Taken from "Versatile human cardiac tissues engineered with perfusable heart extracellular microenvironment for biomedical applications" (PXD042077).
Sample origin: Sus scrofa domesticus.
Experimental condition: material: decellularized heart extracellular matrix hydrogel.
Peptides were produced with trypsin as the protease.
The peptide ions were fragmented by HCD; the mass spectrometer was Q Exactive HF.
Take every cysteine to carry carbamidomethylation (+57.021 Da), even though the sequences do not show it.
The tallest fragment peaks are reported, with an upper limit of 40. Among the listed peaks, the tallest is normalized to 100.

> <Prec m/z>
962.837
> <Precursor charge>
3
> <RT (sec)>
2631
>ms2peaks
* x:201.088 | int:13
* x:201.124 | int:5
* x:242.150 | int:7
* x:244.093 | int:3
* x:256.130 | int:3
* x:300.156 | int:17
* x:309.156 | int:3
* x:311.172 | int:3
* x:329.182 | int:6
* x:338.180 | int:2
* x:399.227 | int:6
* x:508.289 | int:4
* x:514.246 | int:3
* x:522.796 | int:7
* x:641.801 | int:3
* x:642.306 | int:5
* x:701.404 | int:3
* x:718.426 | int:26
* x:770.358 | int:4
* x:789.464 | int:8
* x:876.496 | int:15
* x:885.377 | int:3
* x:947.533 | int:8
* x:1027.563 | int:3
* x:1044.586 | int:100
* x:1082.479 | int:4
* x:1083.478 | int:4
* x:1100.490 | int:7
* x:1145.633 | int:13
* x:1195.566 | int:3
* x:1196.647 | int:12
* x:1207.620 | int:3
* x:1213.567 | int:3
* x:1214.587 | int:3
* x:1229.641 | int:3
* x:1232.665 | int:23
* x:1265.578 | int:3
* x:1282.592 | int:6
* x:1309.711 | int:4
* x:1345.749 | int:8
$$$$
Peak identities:
| m/z | ion |
|---|---|
| 338.18 | y2 |
| 508.29 | y4 |
| 718.43 | y6 |
| 789.46 | y7 |
| 876.50 | y8 |
| 947.53 | y9 |
| 1044.59 | y10 |
| 522.80 | y10(2+) |
| 1145.63 | y11 |
| 1232.67 | y12 |
| 1345.75 | y13 |
| 201.09 | b2 |
| 300.16 | b3 |
| 399.23 | b4 |
| 642.31 | b6 |
| 1100.49 | b10 |
| 1213.57 | b11 |
| 701.40 | y6-NH3 |
| 1027.56 | y10-NH3 |
| 1082.48 | b10-H2O |
| 1195.57 | b11-H2O |
| 1282.59 | b12-H2O |
| 201.12 | LS internal |
| 242.15 | LQ internal |
| 244.09 | DQ internal |
| 256.13 | PAS internal |
| 311.17 | NTL-H2O internal |
| 329.18 | NTL internal |
| 1083.48 | b10-H2O+i |
Call: AEVVDQQDNTLSLQLSTPASAPIGLYR [0.99]
Modifications: none | Chemical formula: C125H204N34O44 | Monoisotopic mass: 2885.4771 Da | Explained intensity: 88%